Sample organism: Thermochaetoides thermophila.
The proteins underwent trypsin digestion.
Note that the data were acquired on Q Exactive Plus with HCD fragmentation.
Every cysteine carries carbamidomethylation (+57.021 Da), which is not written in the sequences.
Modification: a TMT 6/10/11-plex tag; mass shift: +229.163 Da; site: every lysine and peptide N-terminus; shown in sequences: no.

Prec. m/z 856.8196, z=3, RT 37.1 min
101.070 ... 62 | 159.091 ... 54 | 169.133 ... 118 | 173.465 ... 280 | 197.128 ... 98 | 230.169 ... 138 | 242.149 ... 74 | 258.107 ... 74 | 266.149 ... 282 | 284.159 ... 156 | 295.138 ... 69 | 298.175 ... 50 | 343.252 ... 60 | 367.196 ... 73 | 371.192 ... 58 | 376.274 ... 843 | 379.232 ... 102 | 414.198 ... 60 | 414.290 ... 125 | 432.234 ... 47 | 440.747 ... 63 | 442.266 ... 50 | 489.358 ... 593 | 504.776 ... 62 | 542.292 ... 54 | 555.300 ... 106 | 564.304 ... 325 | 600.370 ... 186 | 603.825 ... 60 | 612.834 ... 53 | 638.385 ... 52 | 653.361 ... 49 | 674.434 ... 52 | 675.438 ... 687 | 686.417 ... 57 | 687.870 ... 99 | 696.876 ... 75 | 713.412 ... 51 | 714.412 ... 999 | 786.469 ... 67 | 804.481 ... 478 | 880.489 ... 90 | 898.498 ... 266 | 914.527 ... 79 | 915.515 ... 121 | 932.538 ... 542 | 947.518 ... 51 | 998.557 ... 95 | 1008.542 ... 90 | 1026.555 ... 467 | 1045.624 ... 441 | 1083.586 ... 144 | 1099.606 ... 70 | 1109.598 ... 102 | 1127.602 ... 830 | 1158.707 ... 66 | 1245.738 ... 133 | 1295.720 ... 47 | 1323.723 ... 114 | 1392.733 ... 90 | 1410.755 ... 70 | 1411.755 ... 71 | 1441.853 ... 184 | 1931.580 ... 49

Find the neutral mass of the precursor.
Subtract 1.00728 from the m/z and multiply the result by 3: 2567.437 Da.

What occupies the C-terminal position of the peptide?
K, that is, lysine.

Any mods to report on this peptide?
Modifications to report: none.

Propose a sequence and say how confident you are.
LAWNPSQTPVSILQEWIK
Confidence in the match: 99%

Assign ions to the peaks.
376.274 y1 | 489.358 y2 | 675.438 y3 | 804.481 y4 | 932.538 y5 | 1045.624 y6 | 1158.707 y7 | 1245.738 y8 | 1441.853 y10 | 343.252 b1 | 414.290 b2 | 600.370 b3 | 714.412 b4 | 898.498 b6 | 1026.555 b7 | 1127.602 b8 | 1323.723 b10 | 1410.755 b11 | 786.469 y4-H2O | 914.527 y5-H2O | 915.515 y5-NH3 | 880.489 b6-H2O | 1008.542 b7-H2O | 1109.598 b8-H2O | 1392.733 b11-H2O | 686.417 a4 | 998.557 a7 | 1099.606 a8 | 1295.720 a10 | 169.133 internal PV-CO | 197.128 internal PV | 242.149 internal LQ | 258.107 internal QE | 266.149 internal PVS-H2O | 284.159 internal PVS | 298.175 internal TPV | 371.192 internal LQE | 414.198 internal PSQT | 442.266 internal SILQ | 638.385 internal PVSILQ | 101.070 imm(Q) | 159.091 imm(W) | 230.169 whole tag | 1411.755 b11 13C

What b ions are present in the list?
b1, b2, b3, b4, b6, b7, b8, b10 and b11.

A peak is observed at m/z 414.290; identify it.
m/z 414.290, ion b2, the first 2 residues (LA), charge 1+.